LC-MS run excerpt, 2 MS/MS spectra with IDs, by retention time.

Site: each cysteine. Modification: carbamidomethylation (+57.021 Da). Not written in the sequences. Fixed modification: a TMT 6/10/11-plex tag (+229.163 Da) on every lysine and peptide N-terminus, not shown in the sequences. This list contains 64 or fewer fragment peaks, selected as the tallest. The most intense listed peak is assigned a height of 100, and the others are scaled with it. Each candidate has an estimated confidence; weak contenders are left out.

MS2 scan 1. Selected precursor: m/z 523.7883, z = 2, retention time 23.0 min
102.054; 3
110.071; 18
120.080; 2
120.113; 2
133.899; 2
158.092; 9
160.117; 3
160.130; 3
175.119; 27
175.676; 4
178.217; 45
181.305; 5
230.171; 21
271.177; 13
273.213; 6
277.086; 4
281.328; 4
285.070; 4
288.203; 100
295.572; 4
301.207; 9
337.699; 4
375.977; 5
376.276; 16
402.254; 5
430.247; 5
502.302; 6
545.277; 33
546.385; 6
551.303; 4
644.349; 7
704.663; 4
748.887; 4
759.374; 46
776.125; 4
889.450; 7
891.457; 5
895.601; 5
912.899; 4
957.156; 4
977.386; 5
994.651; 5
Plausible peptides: {"AEDVDLR": "firm, 99%"}
Intensity explained: 61%
Species: Mus musculus
Measured neutral mass: 1045.562 Da
Residues the ladder does not order: none
Ion assignments: y1+ (175.119); y2+ (288.203); y4+ (502.302); b1+ (301.207); b2+ (430.247); b3+ (545.277); b4+ (644.349); b5+ (759.374); y1-NH3+ (158.092); y2-NH3+ (271.177); a1+ (273.213); a2+ (402.254); immonium E (102.054); whole tag (230.171)

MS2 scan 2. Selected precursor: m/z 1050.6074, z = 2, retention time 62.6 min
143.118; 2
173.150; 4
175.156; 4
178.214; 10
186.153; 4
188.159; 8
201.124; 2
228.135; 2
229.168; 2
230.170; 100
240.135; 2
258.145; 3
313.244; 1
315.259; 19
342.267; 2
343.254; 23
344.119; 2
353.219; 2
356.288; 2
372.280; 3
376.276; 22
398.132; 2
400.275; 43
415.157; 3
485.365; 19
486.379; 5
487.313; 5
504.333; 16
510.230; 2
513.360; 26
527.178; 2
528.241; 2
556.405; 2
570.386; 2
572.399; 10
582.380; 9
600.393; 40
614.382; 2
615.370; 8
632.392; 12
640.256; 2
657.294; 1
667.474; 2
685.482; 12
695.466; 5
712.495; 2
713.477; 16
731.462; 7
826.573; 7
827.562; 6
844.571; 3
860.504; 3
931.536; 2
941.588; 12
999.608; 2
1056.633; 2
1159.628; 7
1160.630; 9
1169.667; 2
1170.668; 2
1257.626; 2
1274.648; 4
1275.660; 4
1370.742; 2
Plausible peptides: {"LGISILN(deam)GGNAEVQQK": "firm, 99%"}
Intensity explained: 84%
Species: Mus musculus
Measured neutral mass: 2099.200 Da
Residues the ladder does not order: G8-N10
Ion assignments: y1+ (376.276); y2+ (504.333); y3+ (632.392); y4+ (731.462); y5+ (860.504); y6+ (931.536); y9+ (1159.628); y10+ (1274.648); b1+ (343.254); b2+ (400.275); b3+ (513.360); b4+ (600.393); b5+ (713.477); b7+ (941.588); b10+ (1169.667); y2-NH3+ (487.313); y3-H2O+ (614.382); y3-NH3+ (615.370); y10-NH3+ (1257.626); b4-H2O+ (582.380); b5-H2O+ (695.466); a1+ (315.259); a2+ (372.280); a3+ (485.365); a4+ (572.399); a5+ (685.482); internal IS (201.124); internal VQ (228.135); internal GIS-H2O (240.135); internal GIS (258.145); internal N(deam)GGN (344.119); whole tag (230.170); y9+ isotope (1160.630); b10+ isotope (1170.668); y10+ isotope (1275.660)

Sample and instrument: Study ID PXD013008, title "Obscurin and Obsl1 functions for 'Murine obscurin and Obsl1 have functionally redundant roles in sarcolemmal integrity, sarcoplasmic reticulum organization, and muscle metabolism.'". This sample is of Mus musculus origin. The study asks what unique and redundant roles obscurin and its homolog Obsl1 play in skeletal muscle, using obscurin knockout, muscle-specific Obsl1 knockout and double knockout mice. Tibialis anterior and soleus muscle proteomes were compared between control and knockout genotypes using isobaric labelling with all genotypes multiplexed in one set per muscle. The sample: run type: fraction series; material: tibialis anterior muscle. The proteins had been digested by trypsin. Instrument: LTQ Orbitrap Elite; fragmentation: HCD.